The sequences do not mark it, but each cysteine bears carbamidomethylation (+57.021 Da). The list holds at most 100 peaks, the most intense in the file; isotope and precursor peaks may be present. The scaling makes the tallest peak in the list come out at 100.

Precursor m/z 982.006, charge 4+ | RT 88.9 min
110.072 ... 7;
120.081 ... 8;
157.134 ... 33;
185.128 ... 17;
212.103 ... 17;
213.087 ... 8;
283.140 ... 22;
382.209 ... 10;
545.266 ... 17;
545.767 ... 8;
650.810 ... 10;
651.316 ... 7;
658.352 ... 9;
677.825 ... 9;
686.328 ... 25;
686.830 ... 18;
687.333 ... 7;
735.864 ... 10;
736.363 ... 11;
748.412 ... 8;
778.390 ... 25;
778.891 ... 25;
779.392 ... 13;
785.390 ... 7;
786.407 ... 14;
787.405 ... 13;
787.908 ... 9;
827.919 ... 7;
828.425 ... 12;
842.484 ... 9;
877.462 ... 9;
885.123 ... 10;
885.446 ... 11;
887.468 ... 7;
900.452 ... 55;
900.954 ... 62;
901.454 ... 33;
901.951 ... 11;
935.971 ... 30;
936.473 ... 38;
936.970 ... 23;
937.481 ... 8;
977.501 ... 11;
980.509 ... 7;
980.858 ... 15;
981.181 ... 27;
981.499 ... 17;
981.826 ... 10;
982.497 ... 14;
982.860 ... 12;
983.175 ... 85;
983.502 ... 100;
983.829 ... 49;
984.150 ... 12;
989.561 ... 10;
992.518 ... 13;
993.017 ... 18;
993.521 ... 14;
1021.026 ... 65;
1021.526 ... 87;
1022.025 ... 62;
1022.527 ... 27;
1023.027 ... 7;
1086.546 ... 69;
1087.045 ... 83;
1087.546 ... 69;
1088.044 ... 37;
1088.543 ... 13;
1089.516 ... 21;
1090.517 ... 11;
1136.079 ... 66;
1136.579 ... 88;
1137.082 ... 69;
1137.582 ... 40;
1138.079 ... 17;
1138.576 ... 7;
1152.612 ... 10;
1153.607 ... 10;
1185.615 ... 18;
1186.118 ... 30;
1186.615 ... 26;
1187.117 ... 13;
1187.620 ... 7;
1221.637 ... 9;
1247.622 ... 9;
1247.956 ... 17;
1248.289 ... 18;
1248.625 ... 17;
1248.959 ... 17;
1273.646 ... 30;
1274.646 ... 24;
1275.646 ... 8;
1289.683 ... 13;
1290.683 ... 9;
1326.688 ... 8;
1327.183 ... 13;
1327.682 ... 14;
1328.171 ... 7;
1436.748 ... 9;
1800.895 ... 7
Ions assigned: 748.412 -> y6, 989.561 -> y8 +QI, 1152.612 -> y9 +Y, 1289.683 -> y10 +H, 1436.748 -> y11 +F, 900.452 -> y14²⁺ +PEH, 935.971 -> y15²⁺ +A, 992.518 -> y16²⁺ +L, 1021.026 -> y17²⁺ +G, 1086.546 -> y18²⁺ +M, 1136.079 -> y19²⁺ +V, 1185.615 -> y20²⁺ +V, 1326.688 -> y23²⁺ +PNA, 1247.622 -> y33³⁺, 185.128 -> b2 +AL, 842.484 -> b8, 1273.646 -> b12, 778.390 -> b15²⁺ +PNA, 827.919 -> b16²⁺ +V, 877.462 -> b17²⁺ +V, 157.134 -> a2, 977.501 -> prec-H2O⁴⁺, 212.103 -> PN internal, 213.087 -> PD internal, 283.140 -> PNA internal, 382.209 -> PNAV internal, 658.352 -> PDFKGI internal, 110.072 -> Imm-H, 120.081 -> Imm-F, 778.891 -> b15²⁺ iso1, 779.392 -> b15²⁺ iso2, 828.425 -> b16²⁺ iso1, 900.954 -> y14²⁺ iso1, 901.454 -> y14²⁺ iso2, 901.951 -> y14²⁺ iso3, 936.473 -> y15²⁺ iso1, 936.970 -> y15²⁺ iso2, 993.017 -> y16²⁺ iso1, 993.521 -> y16²⁺ iso2, 1021.526 -> y17²⁺ iso1, 1022.025 -> y17²⁺ iso2, 1022.527 -> y17²⁺ iso3, 1087.045 -> y18²⁺ iso1, 1087.546 -> y18²⁺ iso2, 1088.044 -> y18²⁺ iso3, 1136.579 -> y19²⁺ iso1, 1137.082 -> y19²⁺ iso2, 1137.582 -> y19²⁺ iso3, 1153.607 -> y9 iso1, 1186.118 -> y20²⁺ iso1, 1186.615 -> y20²⁺ iso2, 1187.117 -> y20²⁺ iso3, 1247.956 -> y33³⁺ iso1, 1248.289 -> y33³⁺ iso2, 1248.625 -> y33³⁺ iso3, 1274.646 -> b12 iso1, 1275.646 -> b12 iso2, 1290.683 -> y10 iso1, 1327.183 -> y23²⁺ iso1, 1327.682 -> y23²⁺ iso2
Assignment: ALPDFKGIQTSDPNAVVMGLAPEHFHYQILNQAFR, 0.99
PTMs: none; Molecular formula: C179H270N48O50S; Share of listed intensity explained: 71%; Backbone bonds with an ion: 15 of 34; Species: Homo sapiens; Order not shown by the fragments: A1-L2, P3-I8, Q9-D12, P13-A15, P22-H24, Q28-I29, L30-R35

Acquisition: The biological source of the sample is Homo sapiens. The sample: extract: whole proteome; method: triplex SILAC (light/medium/heavy), basic reversed-phase fractionation, Q Exactive; silac mix: light DMSO, medium lenalidomide 1 uM, heavy lenalidomide 10 uM; fraction: 07. The peptides come from proteins digested with trypsin. Ion dissociation was performed by HCD.